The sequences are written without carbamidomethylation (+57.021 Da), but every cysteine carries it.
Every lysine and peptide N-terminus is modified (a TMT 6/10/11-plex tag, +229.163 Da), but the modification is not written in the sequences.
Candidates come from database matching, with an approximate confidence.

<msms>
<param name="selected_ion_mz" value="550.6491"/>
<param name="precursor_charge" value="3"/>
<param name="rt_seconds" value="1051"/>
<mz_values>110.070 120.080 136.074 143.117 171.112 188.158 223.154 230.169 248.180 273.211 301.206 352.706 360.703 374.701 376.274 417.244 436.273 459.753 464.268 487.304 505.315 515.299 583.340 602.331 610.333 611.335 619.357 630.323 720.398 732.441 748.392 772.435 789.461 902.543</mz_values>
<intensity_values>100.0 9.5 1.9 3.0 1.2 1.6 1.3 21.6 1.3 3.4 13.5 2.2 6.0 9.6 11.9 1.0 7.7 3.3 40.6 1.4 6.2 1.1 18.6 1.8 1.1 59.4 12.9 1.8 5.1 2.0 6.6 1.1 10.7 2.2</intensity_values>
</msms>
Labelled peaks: y1 = 376.27, y2 = 505.32, y3 = 619.36, y4 = 732.44, y5 = 789.46, y6 = 902.54, b1 = 301.21, b2 = 464.27, b3 = 611.34, b4 = 748.39, b4(2+) = 374.70, b6(2+) = 459.75, y2-H2O = 487.30, y3-NH3 = 602.33, y5-NH3 = 772.44, a1 = 273.21, a2 = 436.27, a3 = 583.34, a4 = 720.40, internal-LG-CO = 143.12, internal-LG = 171.11, H immonium = 110.07, F immonium = 120.08, Y immonium = 136.07, whole tag = 230.17
Putative peptide: AYFHLGINEK
How sure: confident
Modifications: only the fixed ones; Monoisotopic mass: 1648.9343 Da; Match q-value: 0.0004; Neutral mass: 1648.925 Da

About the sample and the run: The digestion used trypsin. Fragmentation by HCD.